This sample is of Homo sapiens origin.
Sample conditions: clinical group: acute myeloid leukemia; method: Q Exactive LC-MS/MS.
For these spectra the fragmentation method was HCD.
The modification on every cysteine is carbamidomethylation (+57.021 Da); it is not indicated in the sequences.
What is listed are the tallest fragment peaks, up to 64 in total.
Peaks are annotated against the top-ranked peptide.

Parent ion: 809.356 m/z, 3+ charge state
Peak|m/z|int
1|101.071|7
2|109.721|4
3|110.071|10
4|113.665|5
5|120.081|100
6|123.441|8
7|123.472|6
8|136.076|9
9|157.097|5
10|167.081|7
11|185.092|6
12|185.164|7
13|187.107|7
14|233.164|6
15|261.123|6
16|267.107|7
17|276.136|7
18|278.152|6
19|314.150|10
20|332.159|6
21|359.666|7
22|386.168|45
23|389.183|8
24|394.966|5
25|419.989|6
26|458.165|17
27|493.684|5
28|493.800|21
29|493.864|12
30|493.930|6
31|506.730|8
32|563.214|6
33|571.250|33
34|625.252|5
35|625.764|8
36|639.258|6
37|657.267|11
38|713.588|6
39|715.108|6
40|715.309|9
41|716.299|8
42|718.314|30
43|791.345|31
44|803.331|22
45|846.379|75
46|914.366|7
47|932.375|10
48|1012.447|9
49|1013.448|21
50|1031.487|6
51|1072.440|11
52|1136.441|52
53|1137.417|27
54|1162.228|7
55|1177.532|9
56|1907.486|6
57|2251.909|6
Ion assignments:
mz,ion
386.168,y3 +HET
716.299,y6 +CGI
803.331,y7 +S
932.375,y8 +E
1136.441,y10 +GM(ox)
625.252,y11(2+) +L
458.165,b4
571.250,b5 +L
718.314,b6 +F
846.379,b7 +Q
1177.532,b10 +PSF
914.366,y8-H2O
1012.447,b9-H2O
1013.448,b9-NH3
157.097,int(PS-CO)
167.081,int(PS-H2O)
185.092,int(PS)
267.107,int(HE)
314.150,int(PSF-H2O)
332.159,int(PSF)
101.071,imm. Q
110.071,imm. H
120.081,imm. F
Best match: CPEALFQPSFLGM(ox)ESCGIHET - very high
Modifications: oxidation on M13
Chemical formula: C104H156N26O35S3
Calculated mass: 2425.0389 Da
Explained intensity: 63%
Observed mass: 2425.046 Da
Residues whose order the peaks leave open: C1-A4, P8-F10, G12-M13, C16-I18, H19-T21